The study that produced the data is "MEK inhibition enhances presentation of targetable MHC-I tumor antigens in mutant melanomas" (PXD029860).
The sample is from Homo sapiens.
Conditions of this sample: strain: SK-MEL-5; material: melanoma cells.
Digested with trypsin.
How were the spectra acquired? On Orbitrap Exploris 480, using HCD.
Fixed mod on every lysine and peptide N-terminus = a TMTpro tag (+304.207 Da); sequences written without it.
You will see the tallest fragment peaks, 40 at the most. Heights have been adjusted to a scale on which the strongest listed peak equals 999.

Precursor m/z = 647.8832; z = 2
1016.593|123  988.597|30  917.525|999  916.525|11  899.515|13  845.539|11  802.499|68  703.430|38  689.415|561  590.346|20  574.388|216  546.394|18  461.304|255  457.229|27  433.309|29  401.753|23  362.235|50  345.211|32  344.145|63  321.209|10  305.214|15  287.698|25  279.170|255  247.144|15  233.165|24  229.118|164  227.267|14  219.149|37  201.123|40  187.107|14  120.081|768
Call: GVIDLDVFL - 0.99
Mods: only the fixed ones; Monoisotopic mass: 1293.7505 Da; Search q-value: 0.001; Protein match: Tumor susceptibility gene 101 protein (TSG101, Q99816); Location: 352-360; Taxon: Homo sapiens
Peak annotations: F immonium 120.081; int. ID-CO 201.123; int. VF-CO 219.149; int. ID 229.118; int. VF 247.144; y2 279.170; tag ion 305.214; int. DLD 344.145; b1 362.235; a2 433.309; int. IDLD 457.229; b2 461.304; a3 546.394; b3 574.388; b4 689.415; b5 802.499; b6-H2O 899.515; b6 917.525; a7 988.597; b7 1016.593